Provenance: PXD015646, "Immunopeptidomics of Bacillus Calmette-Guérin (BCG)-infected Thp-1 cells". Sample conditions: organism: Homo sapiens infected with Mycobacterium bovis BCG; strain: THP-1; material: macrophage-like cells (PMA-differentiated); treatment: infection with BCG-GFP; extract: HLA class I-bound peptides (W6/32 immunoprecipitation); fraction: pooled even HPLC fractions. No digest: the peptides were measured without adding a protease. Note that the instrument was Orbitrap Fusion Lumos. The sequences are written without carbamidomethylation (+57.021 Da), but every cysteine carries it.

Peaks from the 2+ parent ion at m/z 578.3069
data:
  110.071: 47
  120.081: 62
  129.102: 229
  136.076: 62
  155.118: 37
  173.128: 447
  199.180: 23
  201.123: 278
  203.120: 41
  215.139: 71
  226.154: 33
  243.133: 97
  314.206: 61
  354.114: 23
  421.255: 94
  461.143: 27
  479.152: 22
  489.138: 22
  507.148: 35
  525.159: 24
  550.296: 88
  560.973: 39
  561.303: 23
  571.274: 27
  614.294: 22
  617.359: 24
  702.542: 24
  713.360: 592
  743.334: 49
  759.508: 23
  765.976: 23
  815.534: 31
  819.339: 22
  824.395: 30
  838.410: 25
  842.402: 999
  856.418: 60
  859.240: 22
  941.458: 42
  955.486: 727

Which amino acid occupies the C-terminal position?
Valine, written V.

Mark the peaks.
421.255 y3 +FRV | 550.296 y4 +E | 713.360 y5 +Y | 842.402 y6 +E | 955.486 y7 +I | 201.123 b2 +SL | 314.206 b3 +I | 824.395 y6-H2O | 173.128 a2 | 215.139 int(IE-CO) | 243.133 int(IE) | 120.081 Imm-F | 136.076 Imm-Y

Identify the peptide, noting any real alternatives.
{"SLIEYEFRV": "very high, 99%"}